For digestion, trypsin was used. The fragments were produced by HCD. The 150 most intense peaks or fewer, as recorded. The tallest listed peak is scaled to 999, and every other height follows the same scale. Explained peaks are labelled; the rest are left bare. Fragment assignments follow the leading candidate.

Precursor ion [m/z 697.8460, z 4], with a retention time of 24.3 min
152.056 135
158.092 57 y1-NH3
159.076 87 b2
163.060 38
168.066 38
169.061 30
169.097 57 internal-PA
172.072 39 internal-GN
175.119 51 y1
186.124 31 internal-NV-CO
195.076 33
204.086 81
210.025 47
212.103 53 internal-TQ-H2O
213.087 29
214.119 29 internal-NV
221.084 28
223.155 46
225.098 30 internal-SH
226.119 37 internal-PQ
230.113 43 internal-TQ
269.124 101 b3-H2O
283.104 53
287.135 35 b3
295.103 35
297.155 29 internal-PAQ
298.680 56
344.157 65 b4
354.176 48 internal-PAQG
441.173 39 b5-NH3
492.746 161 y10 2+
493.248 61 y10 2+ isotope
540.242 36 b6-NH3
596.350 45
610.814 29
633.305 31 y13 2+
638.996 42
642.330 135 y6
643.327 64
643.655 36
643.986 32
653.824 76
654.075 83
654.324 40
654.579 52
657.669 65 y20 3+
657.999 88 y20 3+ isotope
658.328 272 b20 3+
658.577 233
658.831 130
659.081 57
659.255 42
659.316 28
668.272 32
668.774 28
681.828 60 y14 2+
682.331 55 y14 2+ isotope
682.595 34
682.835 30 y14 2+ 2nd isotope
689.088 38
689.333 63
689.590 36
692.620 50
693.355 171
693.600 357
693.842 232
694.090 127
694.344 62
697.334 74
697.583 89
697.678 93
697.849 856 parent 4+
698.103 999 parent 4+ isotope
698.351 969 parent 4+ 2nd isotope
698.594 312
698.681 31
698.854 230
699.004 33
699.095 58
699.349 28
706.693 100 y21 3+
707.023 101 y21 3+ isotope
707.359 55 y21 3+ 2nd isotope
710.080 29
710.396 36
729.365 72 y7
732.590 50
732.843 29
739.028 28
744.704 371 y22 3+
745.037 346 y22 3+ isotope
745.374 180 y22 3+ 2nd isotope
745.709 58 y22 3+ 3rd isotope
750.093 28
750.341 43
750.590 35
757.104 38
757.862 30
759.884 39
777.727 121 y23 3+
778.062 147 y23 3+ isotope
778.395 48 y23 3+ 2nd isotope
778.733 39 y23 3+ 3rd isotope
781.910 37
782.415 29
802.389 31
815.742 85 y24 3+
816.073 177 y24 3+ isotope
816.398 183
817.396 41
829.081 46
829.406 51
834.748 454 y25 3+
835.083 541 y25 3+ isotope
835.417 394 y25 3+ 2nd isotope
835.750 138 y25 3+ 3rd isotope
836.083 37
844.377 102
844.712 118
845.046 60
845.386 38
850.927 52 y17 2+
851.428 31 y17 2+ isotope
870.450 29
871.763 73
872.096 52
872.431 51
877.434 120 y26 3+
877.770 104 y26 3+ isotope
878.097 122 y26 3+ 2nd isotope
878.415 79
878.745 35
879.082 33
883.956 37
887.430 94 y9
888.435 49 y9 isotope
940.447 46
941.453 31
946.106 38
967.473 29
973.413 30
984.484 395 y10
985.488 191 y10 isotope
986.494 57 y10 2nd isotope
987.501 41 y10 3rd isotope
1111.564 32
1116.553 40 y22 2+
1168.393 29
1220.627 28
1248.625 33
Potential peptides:
* GTQGNVNFGGRPQLPGSHPASSPAQGNR (confidence 99%)
Error: -0.0 ppm
Backbone bonds with an ion: 16 of 27
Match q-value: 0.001
Measured neutral mass: 2787.355 Da
Peptide ends: one end was not made by the enzyme
Residues the ladder does not order: G1-T2, G9-R11, P12-L14, G16-H18, P23-N27